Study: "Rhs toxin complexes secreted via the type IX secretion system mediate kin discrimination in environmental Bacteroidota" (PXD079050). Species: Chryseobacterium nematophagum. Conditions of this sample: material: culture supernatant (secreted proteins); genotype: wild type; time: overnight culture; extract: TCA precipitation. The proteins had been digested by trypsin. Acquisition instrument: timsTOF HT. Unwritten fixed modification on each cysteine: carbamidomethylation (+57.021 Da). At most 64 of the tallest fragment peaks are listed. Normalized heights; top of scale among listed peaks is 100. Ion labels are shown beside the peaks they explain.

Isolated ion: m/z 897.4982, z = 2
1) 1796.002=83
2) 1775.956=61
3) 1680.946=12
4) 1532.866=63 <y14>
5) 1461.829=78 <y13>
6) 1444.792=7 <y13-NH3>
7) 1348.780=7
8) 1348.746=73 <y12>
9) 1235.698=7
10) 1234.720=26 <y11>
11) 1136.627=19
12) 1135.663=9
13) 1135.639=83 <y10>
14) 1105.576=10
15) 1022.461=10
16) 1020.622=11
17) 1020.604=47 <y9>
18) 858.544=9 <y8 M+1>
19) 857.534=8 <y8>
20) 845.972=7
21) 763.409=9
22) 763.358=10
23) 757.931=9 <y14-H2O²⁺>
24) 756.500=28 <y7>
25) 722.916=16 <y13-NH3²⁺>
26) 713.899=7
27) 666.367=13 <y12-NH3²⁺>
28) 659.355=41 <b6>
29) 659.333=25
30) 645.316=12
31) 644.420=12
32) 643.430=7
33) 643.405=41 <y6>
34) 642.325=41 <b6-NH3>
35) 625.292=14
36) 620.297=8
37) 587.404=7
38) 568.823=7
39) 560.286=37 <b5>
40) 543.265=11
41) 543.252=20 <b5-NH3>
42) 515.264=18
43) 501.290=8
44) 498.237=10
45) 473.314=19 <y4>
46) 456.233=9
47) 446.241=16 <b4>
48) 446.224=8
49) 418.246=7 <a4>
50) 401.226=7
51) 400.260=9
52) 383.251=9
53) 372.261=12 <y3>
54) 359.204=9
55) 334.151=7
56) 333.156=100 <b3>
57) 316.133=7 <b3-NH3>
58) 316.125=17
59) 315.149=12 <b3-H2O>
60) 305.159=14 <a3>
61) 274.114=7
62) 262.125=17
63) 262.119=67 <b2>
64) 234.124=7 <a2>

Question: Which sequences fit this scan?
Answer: {"NFALNVDYTLGLTKPK": "almost certain, 99%"}

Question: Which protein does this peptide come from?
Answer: Hemin receptor (D1631_13190, A0A3M7TKN5), residues 302 to 317; it is shared, with other genes numbering 1.

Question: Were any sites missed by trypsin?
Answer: Zero.

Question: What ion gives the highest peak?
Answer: The peak at m/z 333.156 comes from b3, that is, the first 3 residues (NFA), charge 1+.